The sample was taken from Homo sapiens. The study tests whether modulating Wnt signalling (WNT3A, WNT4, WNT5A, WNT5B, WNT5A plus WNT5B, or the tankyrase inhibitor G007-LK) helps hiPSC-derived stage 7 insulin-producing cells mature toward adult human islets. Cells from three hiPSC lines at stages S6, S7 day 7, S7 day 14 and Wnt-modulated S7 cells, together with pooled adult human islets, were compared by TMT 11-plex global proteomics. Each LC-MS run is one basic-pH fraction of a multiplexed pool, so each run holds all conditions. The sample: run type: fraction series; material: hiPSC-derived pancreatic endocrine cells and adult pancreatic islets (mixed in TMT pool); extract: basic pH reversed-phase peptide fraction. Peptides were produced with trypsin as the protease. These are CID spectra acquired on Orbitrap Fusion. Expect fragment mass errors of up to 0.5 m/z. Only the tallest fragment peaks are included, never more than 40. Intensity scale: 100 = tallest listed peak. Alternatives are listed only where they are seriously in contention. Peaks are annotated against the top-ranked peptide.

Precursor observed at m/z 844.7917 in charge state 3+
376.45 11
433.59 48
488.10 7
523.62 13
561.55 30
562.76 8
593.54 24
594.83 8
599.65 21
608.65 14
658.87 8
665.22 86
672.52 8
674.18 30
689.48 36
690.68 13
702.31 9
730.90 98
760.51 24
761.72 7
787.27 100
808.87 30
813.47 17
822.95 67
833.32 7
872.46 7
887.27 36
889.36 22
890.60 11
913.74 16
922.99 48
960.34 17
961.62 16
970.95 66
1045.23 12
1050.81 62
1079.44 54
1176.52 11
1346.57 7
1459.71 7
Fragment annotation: 376.45: y1 +K[+229.1629], 433.59: y2 +G, 561.55: y3 +Q, 689.48: y4 +Q, 760.51: y5 +A, 889.36: y6 +E, 960.34: y7 +A, 488.10: b7++, 523.62: b8++ +A, 1346.57: b11 +STL, 674.18: b11++, 1459.71: b12 +L, 787.27: b13++ +L, 887.27: b15++ +AE, 1050.81: b18++ +AQQ, 1079.44: b19++ +G, 672.52: y4-NH3, 872.46: y6-NH3, 608.65: b10-H2O++, 665.22: b11-H2O++, 813.47: b14-H2O++, 913.74: b16-H2O++, 690.68: y4 isotope
Candidate: [+229.1629]-EGTQEEAASTLLLAEAQQGK[+229.1629]
Estimated confidence: 0.99
Modified residues: a TMT 6/10/11-plex tag on the N-terminus and a TMT 6/10/11-plex tag on K20; Calculated mass: 2531.3485 Da; Precursor mass error: +1.9 ppm; Explained intensity: 60%; Protein match: GH3 domain-containing protein (GHDC, Q8N2G8); Position in protein: 328-347; Protein's organism: Homo sapiens